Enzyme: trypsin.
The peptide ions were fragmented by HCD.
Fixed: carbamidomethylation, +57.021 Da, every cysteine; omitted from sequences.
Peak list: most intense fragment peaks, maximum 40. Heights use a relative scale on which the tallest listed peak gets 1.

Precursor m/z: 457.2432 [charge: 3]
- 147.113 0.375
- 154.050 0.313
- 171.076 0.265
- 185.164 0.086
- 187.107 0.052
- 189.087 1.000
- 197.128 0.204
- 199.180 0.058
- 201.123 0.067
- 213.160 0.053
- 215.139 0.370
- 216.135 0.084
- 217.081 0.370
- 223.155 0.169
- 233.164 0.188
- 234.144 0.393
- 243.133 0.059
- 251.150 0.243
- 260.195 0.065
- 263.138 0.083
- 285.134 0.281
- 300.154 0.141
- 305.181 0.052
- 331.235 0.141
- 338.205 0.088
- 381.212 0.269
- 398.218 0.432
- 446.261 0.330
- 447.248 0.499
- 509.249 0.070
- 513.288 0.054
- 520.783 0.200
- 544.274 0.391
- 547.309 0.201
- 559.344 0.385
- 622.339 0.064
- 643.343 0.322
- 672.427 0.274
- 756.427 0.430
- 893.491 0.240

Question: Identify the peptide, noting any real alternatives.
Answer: SEIFHLVYFSK (confidence 0.99)

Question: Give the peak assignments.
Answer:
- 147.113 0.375 y1
- 154.050 0.313 ?
- 171.076 0.265 ?
- 185.164 0.086 int(LV-CO)
- 187.107 0.052 ?
- 189.087 1.000 a2
- 197.128 0.204 ?
- 199.180 0.058 ?
- 201.123 0.067 ?
- 213.160 0.053 int(LV)
- 215.139 0.370 ?
- 216.135 0.084 y2-H2O
- 217.081 0.370 b2
- 223.155 0.169 int(HL-CO)
- 233.164 0.188 ?
- 234.144 0.393 y2
- 243.133 0.059 ?
- 251.150 0.243 int(HL)
- 260.195 0.065 ?
- 263.138 0.083 int(VY)
- 285.134 0.281 int(FH)
- 300.154 0.141 ?
- 305.181 0.052 ?
- 331.235 0.141 ?
- 338.205 0.088 ?
- 381.212 0.269 y3
- 398.218 0.432 int(IFH)
- 446.261 0.330 ?
- 447.248 0.499 y7(2+)
- 509.249 0.070 ?
- 513.288 0.054 ?
- 520.783 0.200 y8(2+)
- 544.274 0.391 y4
- 547.309 0.201 ?
- 559.344 0.385 ?
- 622.339 0.064 ?
- 643.343 0.322 y5
- 672.427 0.274 ?
- 756.427 0.430 y6
- 893.491 0.240 y7
Further peaks fit a co-eluting peptide: ELLLDAIK (2+), giving 243.133 is b2, 260.195 is y2, 331.235 is y3, 446.261 is y4, 559.344 is y5, 672.427 is y6